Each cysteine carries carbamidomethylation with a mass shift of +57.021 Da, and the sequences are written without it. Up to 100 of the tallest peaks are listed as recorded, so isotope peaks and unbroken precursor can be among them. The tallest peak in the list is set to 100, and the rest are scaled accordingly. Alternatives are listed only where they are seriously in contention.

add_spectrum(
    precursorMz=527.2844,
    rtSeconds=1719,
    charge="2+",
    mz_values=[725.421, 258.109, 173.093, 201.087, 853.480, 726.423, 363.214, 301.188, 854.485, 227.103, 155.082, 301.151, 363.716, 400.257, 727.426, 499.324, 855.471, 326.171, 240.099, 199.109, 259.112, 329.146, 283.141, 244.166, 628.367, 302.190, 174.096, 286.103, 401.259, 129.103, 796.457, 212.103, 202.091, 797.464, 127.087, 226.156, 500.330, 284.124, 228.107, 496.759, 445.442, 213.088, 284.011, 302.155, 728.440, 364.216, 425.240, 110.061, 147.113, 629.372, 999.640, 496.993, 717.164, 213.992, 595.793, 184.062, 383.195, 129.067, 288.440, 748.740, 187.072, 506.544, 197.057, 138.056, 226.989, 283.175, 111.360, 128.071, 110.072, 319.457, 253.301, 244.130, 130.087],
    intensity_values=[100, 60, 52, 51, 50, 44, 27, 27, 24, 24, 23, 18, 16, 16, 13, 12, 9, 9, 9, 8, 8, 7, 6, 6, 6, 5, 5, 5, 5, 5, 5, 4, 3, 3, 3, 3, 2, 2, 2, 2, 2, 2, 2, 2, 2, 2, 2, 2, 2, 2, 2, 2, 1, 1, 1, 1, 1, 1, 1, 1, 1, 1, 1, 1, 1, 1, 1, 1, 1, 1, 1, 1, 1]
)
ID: AEGAPEVVGPK
Confidence in the match: 99%
Modified residues: none
Monoisotopic mass: 1052.5502 Da
Error: +3.8 ppm
Backbone bonds with an ion: 9 of 10
Protein: Protein ITPRID2 (ITPRID2, P28290)
Neutral mass: 1052.554 Da
Identified fragments: internal-GP-CO at 127.087; internal-GA at 129.067; y1-H2O at 129.103; y1-NH3 at 130.087; y1 at 147.113; internal-GP at 155.082; a2 at 173.093; a2 isotope at 174.096; internal-EG at 187.072; internal-PE-CO at 199.109; b2 at 201.087; b2 isotope at 202.091; y2-H2O at 226.156; internal-PE at 227.103; internal-PE isotope at 228.107; b3-H2O at 240.099; y2 at 244.166; b3 at 258.109; b3 isotope at 259.112; y3-H2O at 283.175; a4 at 301.151; y3 at 301.188; a4 isotope at 302.155; y3 isotope at 302.190; internal-PEV at 326.171; b4 at 329.146; y7 2+ at 363.214; y7 2+ isotope at 363.716; y7 2+ 2nd isotope at 364.216; y4 at 400.257; y4 isotope at 401.259; internal-PEVV at 425.240; y5 at 499.324; y5 isotope at 500.330; y6 at 628.367; y6 isotope at 629.372; y7 at 725.421; y7 isotope at 726.423; y7 2nd isotope at 727.426; y8 at 796.457; y8 isotope at 797.464; y9 at 853.480; y9 isotope at 854.485

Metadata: The sample under study is from Homo sapiens. Ions fragmented via HCD.